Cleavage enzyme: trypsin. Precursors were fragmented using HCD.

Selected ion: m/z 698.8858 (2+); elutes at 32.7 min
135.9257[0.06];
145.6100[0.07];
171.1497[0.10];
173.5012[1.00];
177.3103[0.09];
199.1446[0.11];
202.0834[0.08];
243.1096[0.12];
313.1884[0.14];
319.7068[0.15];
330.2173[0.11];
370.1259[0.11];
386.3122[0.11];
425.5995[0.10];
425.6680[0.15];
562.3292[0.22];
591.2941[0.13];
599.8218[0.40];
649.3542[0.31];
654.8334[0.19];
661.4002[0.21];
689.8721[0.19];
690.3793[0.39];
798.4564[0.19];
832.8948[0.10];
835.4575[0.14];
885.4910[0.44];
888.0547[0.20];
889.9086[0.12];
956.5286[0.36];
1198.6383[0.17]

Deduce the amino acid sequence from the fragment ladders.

For the precursor at m/z 698.8858 in charge state 2+, the neutral mass is 1395.757 Da.

y fragments, read from the C-terminus, starting with one water and one proton (19.018):
y? 562.3292: +543.3114 = residues not identified by this step
y? 661.4002: +99.0710 = V
y? 798.4564: +137.0562 = H
y? 885.4910: +87.0346 = S
y? 956.5286: +71.0376 = A
y? 1198.6383: +242.1097 = a mass that would fit E + L/I, or N + Q
From the final y ion to the whole peptide (MH+): 198.13 = perhaps V + V

Take a proton (1.007) as the start and read the b series from the N-terminus:
b2 199.1446: +198.1373 = perhaps V + V
b3 313.1884: +114.0438 = N

From b 313.1884, y 956.5286 and the neutral mass: 128.05 = Q

Combined: [198.1373]NQASHV[543.3114]. These steps give only the mass of each gap.

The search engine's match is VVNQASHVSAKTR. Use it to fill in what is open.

Gap 198.1373 -> VV (198.137)
Gap 543.3114 -> SAKTR (543.313)
Total: 1395.758 Da calculated, 1395.757 Da from the precursor.

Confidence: 99%
What each peak is: 171.1497 -> a(2) | 199.1446 -> b(2) | 243.1096 -> internal NQ | 313.1884 -> b(3) | 562.3292 -> y(5) | 599.8218 -> y(11)^2 | 649.3542 -> y(12)^2 | 661.4002 -> y(6) | 690.3793 -> precursor-NH3^2 | 798.4564 -> y(7) | 885.4910 -> y(8) | 956.5286 -> y(9) | 1198.6383 -> y(11)